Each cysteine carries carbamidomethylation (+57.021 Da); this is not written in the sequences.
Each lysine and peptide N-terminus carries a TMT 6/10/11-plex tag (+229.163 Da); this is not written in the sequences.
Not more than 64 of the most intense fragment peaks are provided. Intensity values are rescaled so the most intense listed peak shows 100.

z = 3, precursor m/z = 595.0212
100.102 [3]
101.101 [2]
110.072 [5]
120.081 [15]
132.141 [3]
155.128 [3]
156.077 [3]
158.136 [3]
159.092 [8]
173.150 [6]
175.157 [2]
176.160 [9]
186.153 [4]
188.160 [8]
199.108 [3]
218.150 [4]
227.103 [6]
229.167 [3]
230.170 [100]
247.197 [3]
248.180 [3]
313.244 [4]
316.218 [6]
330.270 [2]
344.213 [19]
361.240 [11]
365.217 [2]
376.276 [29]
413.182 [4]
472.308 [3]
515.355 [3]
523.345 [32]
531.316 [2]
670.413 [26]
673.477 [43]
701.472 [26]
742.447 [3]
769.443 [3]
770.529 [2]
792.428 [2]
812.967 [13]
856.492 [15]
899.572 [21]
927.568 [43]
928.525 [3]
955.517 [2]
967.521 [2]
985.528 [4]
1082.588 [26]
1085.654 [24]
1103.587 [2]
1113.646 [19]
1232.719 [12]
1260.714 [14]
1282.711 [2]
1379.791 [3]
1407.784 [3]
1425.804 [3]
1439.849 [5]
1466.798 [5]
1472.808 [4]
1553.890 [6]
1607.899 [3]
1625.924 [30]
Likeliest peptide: NKPEWFFK, confident
PTMs: only the fixed ones; Elemental formula: C79[13C]12H134N15[15N]3O18; Calculated monoisotopic mass: 1782.0437 Da; Error: -1.1 ppm; Bonds covered: 7 of 7; Protein match: Glutathione S-transferase omega-1 (GSTO1, P78417); Position in protein: 58-65; Organism: Homo sapiens; Neutral mass: 1782.042 Da; Order taken from the database: none
Fragment annotation: 120.081 imm(F), 159.092 imm(W), 199.108 internal PE-28, 227.103 internal PE, 230.170 whole tag, 316.218 a1, 344.213 b1, 376.276 y1, 413.182 internal PEW, 523.345 y2, 670.413 y3, 673.477 a2, 701.472 b2, 770.529 a3, 856.492 y4, 899.572 a4, 927.568 b4, 967.521 y5-18, 985.528 y5, 1082.588 y6, 1085.654 a5, 1113.646 b5, 1232.719 a6, 1260.714 b6, 1379.791 a7, 1407.784 b7, 1439.849 y7

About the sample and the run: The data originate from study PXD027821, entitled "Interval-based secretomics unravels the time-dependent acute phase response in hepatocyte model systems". Sample organism: Homo sapiens. Conditions of this sample: material: secretome (cell culture supernatant). Digest: trypsin. Acquisition was done on Q Exactive.